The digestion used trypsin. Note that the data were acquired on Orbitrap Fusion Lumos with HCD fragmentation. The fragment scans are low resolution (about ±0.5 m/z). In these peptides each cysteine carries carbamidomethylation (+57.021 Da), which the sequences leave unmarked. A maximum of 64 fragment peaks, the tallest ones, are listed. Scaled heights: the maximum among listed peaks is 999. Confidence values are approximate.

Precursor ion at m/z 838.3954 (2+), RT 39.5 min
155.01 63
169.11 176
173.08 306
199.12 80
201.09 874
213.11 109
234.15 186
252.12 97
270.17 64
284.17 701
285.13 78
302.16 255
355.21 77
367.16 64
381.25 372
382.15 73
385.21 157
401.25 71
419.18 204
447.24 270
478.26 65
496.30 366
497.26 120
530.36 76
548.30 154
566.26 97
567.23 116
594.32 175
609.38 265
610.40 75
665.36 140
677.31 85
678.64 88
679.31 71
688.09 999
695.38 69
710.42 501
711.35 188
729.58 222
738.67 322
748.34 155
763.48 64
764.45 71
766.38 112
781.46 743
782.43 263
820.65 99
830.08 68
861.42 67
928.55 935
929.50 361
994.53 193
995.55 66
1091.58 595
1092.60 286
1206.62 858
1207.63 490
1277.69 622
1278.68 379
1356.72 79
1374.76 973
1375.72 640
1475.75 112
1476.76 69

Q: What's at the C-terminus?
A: The residue is lysine (K).

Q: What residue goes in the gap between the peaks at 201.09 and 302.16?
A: The two peaks differ by 101.07; this matches threonine (T), residue mass 101.05.

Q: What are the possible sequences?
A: {"AETPADYFATLDFSK": 0.99}

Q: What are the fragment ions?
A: 173.08 [a2], 201.09 [b2], 234.15 [y2], 284.17 [b3-H2O], 302.16 [b3], 381.25 [y3], 382.15 [y3 M+1], 478.26 [y4-H2O], 496.30 [y4], 497.26 [y4 M+1], 567.23 [b6-H2O], 609.38 [y5], 610.40 [y5 M+1], 688.09 [y12++], 710.42 [y6], 711.35 [y6 M+1], 729.58 [y13-H2O++], 738.67 [y13++], 748.34 [b7], 763.48 [y7-H2O], 764.45 [y7-NH3], 781.46 [y7], 782.43 [y7 M+1], 928.55 [y8], 929.50 [y8 M+1], 1091.58 [y9], 1092.60 [y9 M+1], 1206.62 [y10], 1207.63 [y10 M+1], 1277.69 [y11], 1278.68 [y11 M+1], 1356.72 [y12-H2O], 1374.76 [y12], 1375.72 [y12 M+1], 1475.75 [y13], 1476.76 [y13 M+1]

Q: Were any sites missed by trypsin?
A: It has none.

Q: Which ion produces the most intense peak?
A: The ion y12++ accounts for m/z 688.09: the last 12 residues (PADYFATLDFSK), charge 2+.

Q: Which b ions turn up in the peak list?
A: b2, b3 and b7.